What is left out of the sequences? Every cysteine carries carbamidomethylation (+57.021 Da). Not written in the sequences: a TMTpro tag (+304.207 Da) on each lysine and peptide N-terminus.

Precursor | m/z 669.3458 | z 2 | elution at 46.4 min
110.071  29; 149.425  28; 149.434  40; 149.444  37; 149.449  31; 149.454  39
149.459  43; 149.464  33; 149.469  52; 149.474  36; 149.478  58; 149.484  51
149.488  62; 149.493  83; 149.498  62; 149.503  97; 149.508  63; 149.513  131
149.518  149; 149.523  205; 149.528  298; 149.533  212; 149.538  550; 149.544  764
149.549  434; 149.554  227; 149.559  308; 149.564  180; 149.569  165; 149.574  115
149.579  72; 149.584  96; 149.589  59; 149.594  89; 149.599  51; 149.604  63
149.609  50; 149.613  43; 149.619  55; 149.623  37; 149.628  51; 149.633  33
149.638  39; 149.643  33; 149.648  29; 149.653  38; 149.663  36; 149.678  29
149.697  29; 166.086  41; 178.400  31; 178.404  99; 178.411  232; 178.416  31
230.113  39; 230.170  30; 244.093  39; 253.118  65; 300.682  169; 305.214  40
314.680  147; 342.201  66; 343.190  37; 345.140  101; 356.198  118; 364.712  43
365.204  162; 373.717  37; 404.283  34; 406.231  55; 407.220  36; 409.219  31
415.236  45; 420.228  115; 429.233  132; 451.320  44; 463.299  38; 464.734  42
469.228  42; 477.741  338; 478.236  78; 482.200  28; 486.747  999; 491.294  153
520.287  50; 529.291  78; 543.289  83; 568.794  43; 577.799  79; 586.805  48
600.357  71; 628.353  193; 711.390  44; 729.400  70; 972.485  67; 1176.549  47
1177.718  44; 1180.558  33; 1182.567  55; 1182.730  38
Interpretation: WHTQDLSF (prob. 0.99)
Modifications: only the fixed ones
Formula: C56[13C]7H89N13[15N]2O17
Error: +2.5 ppm
Species: Homo sapiens
Precursor neutral mass: 1336.677 Da
Order not shown by the fragments: none
Peak annotations: y1 +F = 166.086, y2 +S = 253.118, b1 +W = 491.294, b2 +H = 628.353, b3 +T = 729.400, b4^2+ +Q = 429.233, b5 +D = 972.485, b5^2+ = 486.747, b6^2+ +L = 543.289, b7^2+ +S = 586.805, b3-18 = 711.390, b4-18^2+ = 420.228, b5-18^2+ = 477.741, b5-17^2+ = 478.236, b7-18^2+ = 577.799, a1 = 463.299, a2 = 600.357, internal TQD = 345.140, internal HTQD = 482.200, H immonium = 110.071, intact tag = 305.214

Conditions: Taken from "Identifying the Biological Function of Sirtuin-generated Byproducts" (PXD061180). Species of origin: Homo sapiens. The study asks whether O-acetyl-ADP-ribose, a byproduct of sirtuin deacetylation, and related metabolites bind proteins. HCT116 cell lysates were treated with water or each metabolite, heated over a temperature gradient, and the soluble proteome was quantified in one TMTpro multiplex using a proteome integral solubility (PISA) assay. The runs are basic reversed-phase fractions of that single multiplex. The sample: strain: HCT116; material: cell lysate; extract: soluble fraction after 48-58 °C heat gradient; multiplexed treatments: water control, O-acetyl-ADP-ribose, ADP-ribose, nicotinamide, NAD, AMP (1 mM each). The protease used was trypsin. Fragmentation was carried out by HCD, with Orbitrap Fusion Lumos as the instrument.